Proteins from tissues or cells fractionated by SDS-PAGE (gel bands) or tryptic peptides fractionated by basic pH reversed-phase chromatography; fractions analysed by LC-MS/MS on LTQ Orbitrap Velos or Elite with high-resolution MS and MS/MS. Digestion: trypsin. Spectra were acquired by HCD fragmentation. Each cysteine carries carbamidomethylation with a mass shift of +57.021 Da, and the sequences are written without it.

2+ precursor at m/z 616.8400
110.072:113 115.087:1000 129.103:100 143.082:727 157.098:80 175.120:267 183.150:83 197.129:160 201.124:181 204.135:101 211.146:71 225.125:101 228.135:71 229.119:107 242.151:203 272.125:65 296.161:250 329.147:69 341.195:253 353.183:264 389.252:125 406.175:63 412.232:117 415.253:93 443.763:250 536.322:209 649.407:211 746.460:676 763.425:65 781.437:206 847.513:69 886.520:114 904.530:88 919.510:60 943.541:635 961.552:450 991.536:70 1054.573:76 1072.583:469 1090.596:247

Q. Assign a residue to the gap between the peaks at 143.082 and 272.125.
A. gap=129.043; residue=glutamate (E); residue mass=129.043

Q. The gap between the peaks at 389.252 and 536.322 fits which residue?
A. A gap of 147.070 fits phenylalanine (F), residue mass 147.068.

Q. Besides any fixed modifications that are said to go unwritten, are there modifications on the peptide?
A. Yes. Reportable: carbamylation on the N-terminus.

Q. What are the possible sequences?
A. [Carbamyl]-VEGGTPLFTLR (99%)

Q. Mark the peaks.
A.
175.120  y1
389.252  y3
536.322  y4
649.407  y5
746.460  y6
847.513  y7
904.530  y8
961.552  y9
1090.596  y10
143.082  b1
272.125  b2
329.147  b3
415.253  y7-H2O²⁺
886.520  y8-H2O
443.763  y8-H2O²⁺
943.541  y9-H2O
1072.583  y10-H2O
115.087  a1
183.150  int PL-CO
211.146  int PL